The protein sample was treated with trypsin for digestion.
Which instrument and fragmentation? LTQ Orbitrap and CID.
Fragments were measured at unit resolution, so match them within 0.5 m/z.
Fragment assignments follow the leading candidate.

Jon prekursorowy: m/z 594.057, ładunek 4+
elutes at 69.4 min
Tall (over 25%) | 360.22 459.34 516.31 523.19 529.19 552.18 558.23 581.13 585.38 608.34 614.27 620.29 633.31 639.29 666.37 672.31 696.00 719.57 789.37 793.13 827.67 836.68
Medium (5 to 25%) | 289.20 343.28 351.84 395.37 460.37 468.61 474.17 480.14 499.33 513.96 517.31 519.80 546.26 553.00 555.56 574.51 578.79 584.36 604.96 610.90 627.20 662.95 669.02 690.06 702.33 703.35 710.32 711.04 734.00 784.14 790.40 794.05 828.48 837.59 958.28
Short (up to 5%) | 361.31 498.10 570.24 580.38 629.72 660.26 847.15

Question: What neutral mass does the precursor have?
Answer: Take the m/z, subtract 1.00728, multiply what remains by 4, and you get 2372.199 Da.

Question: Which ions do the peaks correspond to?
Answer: y2+ = 289.20; y3+ = 360.22; y4+ = 459.34; y5+ = 516.31; y6+ = 702.33; y6++ = 351.84; y7+ = 789.37; y7++ = 395.37; y11++ = 633.31; b10++ = 555.56; b12++ = 669.02; b13++ = 719.57; b13+++ = 480.14; b14++ = 793.13; b14+++ = 529.19; b15++ = 836.68; b15+++ = 558.23; b16+++ = 620.29; b17++ = 958.28; b17+++ = 639.29; b18+++ = 672.31; y5-NH3+ = 499.33; b10-H2O++ = 546.26; a3+ = 343.28; y3+ M+1 = 361.31; y4+ M+1 = 460.37; y5+ M+1 = 517.31; y6+ M+1 = 703.35; y7+ M+1 = 790.40

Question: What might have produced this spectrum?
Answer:
  RLTGKHETADINTFSWGVANR: 0.99

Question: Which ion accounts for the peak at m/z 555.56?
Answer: The peak at m/z 555.56 comes from b10++, that is, the first 10 residues (RLTGKHETAD), charge 2+.

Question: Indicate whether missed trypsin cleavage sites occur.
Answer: n = 2; after R1 and K5.